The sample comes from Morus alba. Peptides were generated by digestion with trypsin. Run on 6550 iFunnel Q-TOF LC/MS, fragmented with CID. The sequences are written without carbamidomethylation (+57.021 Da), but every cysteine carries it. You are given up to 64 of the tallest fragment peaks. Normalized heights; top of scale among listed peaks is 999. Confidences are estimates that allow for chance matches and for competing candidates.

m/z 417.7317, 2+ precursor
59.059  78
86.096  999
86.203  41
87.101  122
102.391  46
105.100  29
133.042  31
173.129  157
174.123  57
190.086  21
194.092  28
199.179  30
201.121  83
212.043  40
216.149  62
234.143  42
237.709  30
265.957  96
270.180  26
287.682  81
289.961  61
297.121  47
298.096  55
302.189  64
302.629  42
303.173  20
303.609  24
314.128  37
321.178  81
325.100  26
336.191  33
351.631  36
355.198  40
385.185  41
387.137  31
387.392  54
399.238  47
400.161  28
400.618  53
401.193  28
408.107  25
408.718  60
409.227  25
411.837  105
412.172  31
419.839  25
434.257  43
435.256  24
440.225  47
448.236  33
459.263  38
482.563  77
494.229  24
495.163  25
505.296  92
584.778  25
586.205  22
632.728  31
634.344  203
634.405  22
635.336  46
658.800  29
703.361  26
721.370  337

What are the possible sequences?
ISEAISSK
Est. probability: 99%

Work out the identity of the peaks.
y2 at 234.143, y3 at 321.178, y4 at 434.257, y5 at 505.296, y6 at 634.344, y7 at 721.370, b2 at 201.121, y7-H2O at 703.361, a2 at 173.129, L/I immonium at 86.096

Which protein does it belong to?
Putative oxidoreductase (L484_027144, W9S144, Morus notabilis), residues 104 to 111.

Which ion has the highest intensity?
m/z 86.096 represents L/I immonium, namely the immonium ion of leucine or isoleucine.